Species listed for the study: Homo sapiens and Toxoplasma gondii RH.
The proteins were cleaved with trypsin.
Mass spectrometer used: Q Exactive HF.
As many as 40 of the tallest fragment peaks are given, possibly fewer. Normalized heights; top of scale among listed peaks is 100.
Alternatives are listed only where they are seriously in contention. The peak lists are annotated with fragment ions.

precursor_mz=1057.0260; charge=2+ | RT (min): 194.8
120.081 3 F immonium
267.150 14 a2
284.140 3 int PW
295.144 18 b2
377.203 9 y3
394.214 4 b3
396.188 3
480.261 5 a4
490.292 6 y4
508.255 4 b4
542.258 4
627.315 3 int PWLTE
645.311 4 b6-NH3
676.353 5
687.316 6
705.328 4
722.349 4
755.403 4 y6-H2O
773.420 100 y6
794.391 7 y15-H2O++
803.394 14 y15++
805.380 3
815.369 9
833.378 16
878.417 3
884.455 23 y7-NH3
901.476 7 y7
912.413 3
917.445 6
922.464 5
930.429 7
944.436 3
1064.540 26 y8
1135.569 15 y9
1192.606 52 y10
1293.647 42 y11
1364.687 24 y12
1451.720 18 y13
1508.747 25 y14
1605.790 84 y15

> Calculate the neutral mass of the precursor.
2112.037 Da; that is (m/z − 1.00728) times 2.

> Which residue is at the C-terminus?
That is lysine (K).

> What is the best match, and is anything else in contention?
FFVNPGSATGAYQPWLTEK
Assignment confidence: confident
Competing matches: nothing close

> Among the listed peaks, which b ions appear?
b2, b3 and b4.